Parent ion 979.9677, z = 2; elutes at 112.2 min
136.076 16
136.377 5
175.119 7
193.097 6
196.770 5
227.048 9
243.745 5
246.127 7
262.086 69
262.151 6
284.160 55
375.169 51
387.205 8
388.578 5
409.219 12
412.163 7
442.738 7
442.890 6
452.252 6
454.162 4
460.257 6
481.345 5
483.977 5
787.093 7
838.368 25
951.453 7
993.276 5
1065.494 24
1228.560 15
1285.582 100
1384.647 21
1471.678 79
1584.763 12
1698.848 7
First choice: TC[Carbamidomethyl]LISVGYNLGENEFSR
Est. probability: 99%
Mods: carbamidomethylation on C2
Elemental formula: C84H131N23O29S
Theoretical neutral mass: 1957.9204 Da
Explained intensity: 74%
Backbone bonds with an ion: 12 of 16
Precursor neutral mass: 1957.921 Da
Stretches of unproven order: T1-C2, G11-E14
Peak annotations: 136.076 is imm Y | 175.119 is y1 | 262.086 is b2 | 262.151 is y2 | 375.169 is b3 | 387.205 is C[Carbamidomethyl]LI internal | 409.219 is y3 | 838.368 is y7 | 951.453 is y8 | 1065.494 is y9 | 1228.560 is y10 | 1285.582 is y11 | 1384.647 is y12 | 1471.678 is y13 | 1584.763 is y14

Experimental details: Sample from Dicentrarchus labrax. Proteins were digested with trypsin. The instrument was Q Exactive.